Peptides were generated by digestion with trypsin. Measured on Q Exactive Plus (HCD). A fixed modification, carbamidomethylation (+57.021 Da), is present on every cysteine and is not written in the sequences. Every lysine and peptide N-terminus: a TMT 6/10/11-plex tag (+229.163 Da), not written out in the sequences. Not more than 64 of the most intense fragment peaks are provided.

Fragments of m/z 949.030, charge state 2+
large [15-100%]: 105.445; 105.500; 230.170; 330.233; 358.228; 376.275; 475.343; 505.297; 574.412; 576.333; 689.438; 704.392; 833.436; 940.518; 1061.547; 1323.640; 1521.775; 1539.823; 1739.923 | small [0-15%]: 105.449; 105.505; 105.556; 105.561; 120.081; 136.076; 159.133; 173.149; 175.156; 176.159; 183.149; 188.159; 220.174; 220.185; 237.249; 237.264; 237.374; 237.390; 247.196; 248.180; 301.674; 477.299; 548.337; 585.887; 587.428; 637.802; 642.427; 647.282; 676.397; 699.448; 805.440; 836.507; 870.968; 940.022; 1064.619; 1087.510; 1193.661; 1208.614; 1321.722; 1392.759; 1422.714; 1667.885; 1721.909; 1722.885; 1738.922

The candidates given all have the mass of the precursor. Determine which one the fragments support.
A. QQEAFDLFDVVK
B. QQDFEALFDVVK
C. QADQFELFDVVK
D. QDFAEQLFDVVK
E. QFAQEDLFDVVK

E. The counts of b and y ions that match are 14 for A, 12 for B, 12 for C, 12 for D and 20 for E.

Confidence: confident
Interpreted peaks:
immonium F	120.081
tag ion	230.170
a1	330.233
b1	358.228
y1	376.275
y2	475.343
a2	477.299
b2	505.297
a3	548.337
y3	574.412
b3	576.333
a4	676.397
y4	689.438
b4	704.392
a5	805.440
b5	833.436
y5	836.507
p-H2O^2+	940.022
p-NH3^2+	940.518
b7	1061.547
y7	1064.619
y8	1193.661
b8	1208.614
y9	1321.722
b9	1323.640
y10	1392.759
b10	1422.714
b11	1521.775
y11	1539.823